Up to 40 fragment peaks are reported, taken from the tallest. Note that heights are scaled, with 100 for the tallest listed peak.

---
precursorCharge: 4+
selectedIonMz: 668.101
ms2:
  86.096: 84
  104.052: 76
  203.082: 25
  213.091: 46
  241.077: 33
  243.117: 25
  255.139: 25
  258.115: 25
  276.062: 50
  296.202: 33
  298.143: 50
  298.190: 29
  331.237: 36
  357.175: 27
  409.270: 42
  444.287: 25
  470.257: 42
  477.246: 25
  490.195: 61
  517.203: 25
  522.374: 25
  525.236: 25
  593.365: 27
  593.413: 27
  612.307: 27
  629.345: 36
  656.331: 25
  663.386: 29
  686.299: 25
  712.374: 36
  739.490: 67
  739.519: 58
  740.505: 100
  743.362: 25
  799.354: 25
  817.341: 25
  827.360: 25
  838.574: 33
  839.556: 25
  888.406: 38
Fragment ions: 331.237 is y(3)+ +LAK; 739.519 is y(7)+; 838.574 is y(8)+ +V; 276.062 is b(2)+ +DC(+57.02); 490.195 is b(4)+ +LT; 888.406 is b(8)+; 799.354 is b(7)-H2O+; 86.096 is immonium L/I; 104.052 is immonium M
Rank 1: DC(+57.02)LTPVMAVNMLTQQEVPVVILAK (confidence 90%)
Formula: C117H201N29O35S3; Monoisotopic mass: 2668.4002 Da; Bonds covered: 6 of 23; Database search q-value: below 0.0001; Protein match: Leucine--tRNA ligase, mitochondrial (LARS2, Q15031); Location: 340-363; Order taken from the database: D1-C2, L3-T4, P5-A8, V9-E16, P18-I21, L22-K24

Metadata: In terms of species, the sample is from Homo sapiens. Tryptic peptides from 4 µg cell lysate, injected onto 2 m monolithic silica C18 capillary column (100 µm i.d.), 8 h gradient at 500 nL/min, TripleTOF 5600. Experimental condition: material: induced pluripotent stem cells; strain: 32R1-P32. Protease used: trypsin. The experiment used TripleTOF 5600 as its mass spectrometer.